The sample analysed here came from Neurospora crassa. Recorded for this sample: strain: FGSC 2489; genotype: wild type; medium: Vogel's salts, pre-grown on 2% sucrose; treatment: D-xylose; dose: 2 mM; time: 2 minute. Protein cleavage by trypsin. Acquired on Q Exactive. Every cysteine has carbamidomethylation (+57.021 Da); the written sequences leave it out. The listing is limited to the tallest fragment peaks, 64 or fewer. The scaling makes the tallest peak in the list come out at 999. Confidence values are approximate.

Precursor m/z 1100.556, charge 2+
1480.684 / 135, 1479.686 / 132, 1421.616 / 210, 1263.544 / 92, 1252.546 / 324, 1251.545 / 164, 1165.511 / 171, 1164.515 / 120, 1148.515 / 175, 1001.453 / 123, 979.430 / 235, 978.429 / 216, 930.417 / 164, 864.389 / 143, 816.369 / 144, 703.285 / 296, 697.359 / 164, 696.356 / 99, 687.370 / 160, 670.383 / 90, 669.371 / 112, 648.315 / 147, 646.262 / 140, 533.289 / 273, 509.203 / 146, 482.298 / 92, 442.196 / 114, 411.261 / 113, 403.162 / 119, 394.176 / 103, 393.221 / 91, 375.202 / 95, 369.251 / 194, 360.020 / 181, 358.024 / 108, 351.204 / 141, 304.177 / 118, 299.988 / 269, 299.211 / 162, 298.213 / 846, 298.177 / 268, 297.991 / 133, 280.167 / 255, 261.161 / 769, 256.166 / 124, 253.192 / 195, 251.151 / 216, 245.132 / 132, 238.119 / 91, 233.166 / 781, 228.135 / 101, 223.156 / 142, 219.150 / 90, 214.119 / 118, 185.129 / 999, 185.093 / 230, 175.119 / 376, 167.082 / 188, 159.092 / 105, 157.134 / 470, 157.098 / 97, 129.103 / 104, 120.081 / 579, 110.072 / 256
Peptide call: AIIAPSILSADFANLGHDCSK
How sure: secure, 99%
Mods: only the fixed ones
Chemical formula: C96H154N26O31S
Bonds covered: 13 of 20
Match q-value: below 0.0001
Protein match: Ribulose-phosphate 3-epimerase (NCU00519, Q7SCL8)
Residues: 5-25
Residues whose order the peaks leave open: A1-I2, P5-L8, S9-A10, C19-K21
Peak labels: 110.072 (imm. H); 120.081 (imm. F); 129.103 (y1-H2O); 157.134 (a2); 185.129 (b2); 280.167 (int. PSI-H2O); 298.177 (int. PSI); 298.213 (b3); 369.251 (b4); 394.176 (y3); 411.261 (int. PSIL); 509.203 (y4); 646.262 (y5); 703.285 (y6); 816.369 (y7); 930.417 (y8); 1001.453 (y9); 1148.515 (y10); 1263.544 (y11); 1421.616 (y13)